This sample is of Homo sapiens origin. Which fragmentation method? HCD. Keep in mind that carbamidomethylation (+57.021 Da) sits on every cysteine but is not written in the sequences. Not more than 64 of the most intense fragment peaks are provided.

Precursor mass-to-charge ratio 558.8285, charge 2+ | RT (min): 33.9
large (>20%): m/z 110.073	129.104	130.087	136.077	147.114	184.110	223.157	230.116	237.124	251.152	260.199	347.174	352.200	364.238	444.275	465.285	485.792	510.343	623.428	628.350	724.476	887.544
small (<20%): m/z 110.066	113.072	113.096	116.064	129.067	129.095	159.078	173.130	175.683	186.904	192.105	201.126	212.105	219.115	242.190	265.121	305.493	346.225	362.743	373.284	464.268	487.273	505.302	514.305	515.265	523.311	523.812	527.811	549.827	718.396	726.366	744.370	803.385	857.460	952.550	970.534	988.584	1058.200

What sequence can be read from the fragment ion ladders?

For the precursor at m/z 558.8285 in charge state 2+, the neutral mass is 1115.642 Da.

In the y series, reading runs from the C-terminus and begins at water plus a proton (19.018):
y1 147.114: +128.096 = K
y2 260.199: +113.085 = L/I
y3 373.284: +113.085 = L/I
y4 510.343: +137.059 = H
y5 623.428: +113.085 = L/I
y6 724.476: +101.048 = T
y7 887.544: +163.068 = Y
y8 988.584: +101.040 = T
The gap from the last y ion to the whole peptide (MH+) is 128.07, which corresponds to perhaps Q, or A + G (order unknown)

From the N-terminus, the b series, with one proton (1.007) as its origin:
b? 129.067: +128.060 = perhaps Q, or A + G (order unknown)
b? 230.116: +101.049 = T
b? 744.370: +514.254 = an unread stretch
b? 857.460: +113.090 = L/I
What remains between the final b ion and the whole peptide (MH+, less water)? 241.18 = perhaps K + L/I (order unknown)

What the steps support is (128.060 Da)TYTLHLLK; they leave the rest open. Each L may be isoleucine.

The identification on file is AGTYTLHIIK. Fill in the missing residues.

The gap of 128.060 is AG, calculated 128.059.
The whole peptide comes to 1115.634 Da, against 1115.642 measured.

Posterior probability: 0.99
Peak annotations:
mz,ion
724.48,y6
887.54,y7
136.08,immonium Y
237.12,int TY-CO
510.34,y4
251.15,int LH
147.11,y1
352.20,int TLH
465.29,int TLHI
623.43,y5
130.09,y1-NH3
260.20,y2
230.12,b3
364.24,int LHI
110.07,immonium H
485.79,y8-H2O²⁺
223.16,int LH-CO
129.10,y1-H2O
444.28,y7²⁺
857.46,b8
515.27,int YTLH
514.31,y9-H2O²⁺
744.37,b7
373.28,y3
726.37,b7-H2O
549.83,prec-H2O²⁺
265.12,int TY
159.08,int GT
212.11,b3-H2O
523.81,y9²⁺+i
988.58,y8
129.07,b2
362.74,y6²⁺
523.31,y9²⁺
242.19,y2-H2O